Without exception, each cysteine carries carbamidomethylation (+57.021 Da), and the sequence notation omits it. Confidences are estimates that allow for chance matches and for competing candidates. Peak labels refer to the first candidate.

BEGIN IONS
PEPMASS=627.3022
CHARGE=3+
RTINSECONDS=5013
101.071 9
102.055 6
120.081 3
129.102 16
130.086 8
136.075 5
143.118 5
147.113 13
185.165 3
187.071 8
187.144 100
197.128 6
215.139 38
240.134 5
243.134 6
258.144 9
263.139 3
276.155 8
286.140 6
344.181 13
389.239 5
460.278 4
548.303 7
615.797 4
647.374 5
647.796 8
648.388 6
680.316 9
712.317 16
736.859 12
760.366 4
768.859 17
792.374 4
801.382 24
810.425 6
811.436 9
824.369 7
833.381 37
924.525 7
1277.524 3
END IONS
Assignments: 147.113 = y1 +K | 276.155 = y2 +E | 389.239 = y3 +L | 460.278 = y4 +A | 647.796 = y11^2+ | 712.317 = y12^2+ +E | 768.859 = y13^2+ +I | 833.381 = y14^2+ +E | 215.139 = b2 +TL | 344.181 = b3 +E | 129.102 = y1-H2O | 130.086 = y1-NH3 | 258.144 = y2-H2O | 615.797 = y11-CH4SO^2+ | 680.316 = y12-CH4SO^2+ | 736.859 = y13-CH4SO^2+ | 801.382 = y14-CH4SO^2+ | 824.369 = y14-H2O^2+ | 197.128 = b2-H2O | 187.144 = a2 | 243.134 = internal-LE | 102.055 = immonium E
Candidate: TLEIEACRGM(ox)NEALEK 0.99
Mods: oxidation on M10 | Elemental formula: C76H130N22O29S2 | Precursor error: +1.7 ppm | Explained intensity: 79% | Bond coverage: 8 of 15 | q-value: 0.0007 | Protein match: Neurofilament light polypeptide (NEFL, P07196) | Residues: 316-331 | Measured neutral mass: 1878.885 Da

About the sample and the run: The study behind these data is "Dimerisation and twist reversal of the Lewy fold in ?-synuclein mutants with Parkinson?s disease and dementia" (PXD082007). Sampled organism(s): Homo sapiens. Sample details: material: brain; extract: sarkosyl-insoluble fraction; method: label-free LC-MS/MS, Q Exactive Plus. Protease: trypsin. MS/MS fragmentation: HCD.